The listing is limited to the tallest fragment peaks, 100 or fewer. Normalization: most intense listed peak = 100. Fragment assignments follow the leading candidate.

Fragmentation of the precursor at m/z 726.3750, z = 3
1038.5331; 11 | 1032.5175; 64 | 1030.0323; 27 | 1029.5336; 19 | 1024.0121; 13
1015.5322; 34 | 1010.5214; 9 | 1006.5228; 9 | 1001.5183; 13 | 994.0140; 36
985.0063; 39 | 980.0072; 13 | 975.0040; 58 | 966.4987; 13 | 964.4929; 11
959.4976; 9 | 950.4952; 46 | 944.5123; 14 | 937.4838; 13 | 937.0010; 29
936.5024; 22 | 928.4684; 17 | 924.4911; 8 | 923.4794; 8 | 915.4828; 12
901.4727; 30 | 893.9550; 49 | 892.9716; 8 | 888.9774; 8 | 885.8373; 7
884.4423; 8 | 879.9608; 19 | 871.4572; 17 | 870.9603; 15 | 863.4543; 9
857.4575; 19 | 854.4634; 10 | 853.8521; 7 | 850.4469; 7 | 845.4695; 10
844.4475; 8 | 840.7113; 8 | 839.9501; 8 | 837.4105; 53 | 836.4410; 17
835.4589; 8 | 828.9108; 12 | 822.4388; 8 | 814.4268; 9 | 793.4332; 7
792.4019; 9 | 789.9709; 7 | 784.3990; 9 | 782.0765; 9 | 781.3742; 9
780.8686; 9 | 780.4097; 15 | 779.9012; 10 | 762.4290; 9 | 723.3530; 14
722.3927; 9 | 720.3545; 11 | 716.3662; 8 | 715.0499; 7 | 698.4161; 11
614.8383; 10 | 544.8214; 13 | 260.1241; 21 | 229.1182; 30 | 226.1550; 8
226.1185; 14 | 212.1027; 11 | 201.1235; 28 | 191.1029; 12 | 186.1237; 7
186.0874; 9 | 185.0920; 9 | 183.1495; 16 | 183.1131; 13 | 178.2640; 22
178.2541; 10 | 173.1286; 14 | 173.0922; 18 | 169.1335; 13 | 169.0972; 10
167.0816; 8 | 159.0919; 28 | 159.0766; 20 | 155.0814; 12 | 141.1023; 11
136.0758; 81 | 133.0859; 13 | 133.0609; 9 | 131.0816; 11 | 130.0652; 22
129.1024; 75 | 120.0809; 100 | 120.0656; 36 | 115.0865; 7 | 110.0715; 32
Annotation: 120.0656: y1 +T; 191.1029: y2 +A; 844.4475: y14^2; 901.4727: y15^2 +N; 975.0040: y16^2 +F; 1032.5175: y17^2 +D; 229.1182: b2 +ID; 1001.5183: b8; 779.9012: b12^2; 837.4105: b13^2 +D; 893.9550: b14^2 +L; 950.4952: b15^2 +I; 994.0140: b16^2 +S; 1029.5336: b17^2 +A; 173.0922: y2-H2O; 260.1241: y3-H2O; 871.4572: y8-H2O; 966.4987: y16-NH3^2; 1024.0121: y17-NH3^2; 985.0063: b16-H2O^2; 201.1235: a2; 131.0816: int(SA-CO); 159.0766: int(SA); 120.0809: Imm-F; 159.0919: Imm-W; 780.4097: b12^2 13C; 1030.0323: b17^2 13C
Plausible peptides: {"IDFNQNIRTWRNDLISAT": "high"}
Modified residues: none; Calculated monoisotopic mass: 2176.1025 Da; Error: +0.3 ppm; Explained intensity: 45%; Cleavages seen: 11 of 17; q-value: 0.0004; Protein match: Inter-alpha-trypsin inhibitor heavy chain H2 (ITIH2, P19823); Observed mass: 2176.103 Da

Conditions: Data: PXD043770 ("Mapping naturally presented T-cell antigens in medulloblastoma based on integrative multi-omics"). Origin (species): Homo sapiens. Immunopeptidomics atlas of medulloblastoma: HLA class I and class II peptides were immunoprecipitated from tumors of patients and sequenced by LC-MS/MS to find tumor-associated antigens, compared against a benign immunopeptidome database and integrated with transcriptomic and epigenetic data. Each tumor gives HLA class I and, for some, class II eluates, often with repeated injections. No protease was added before measurement. Spectra from Orbitrap Fusion Lumos, fragmentation method HCD.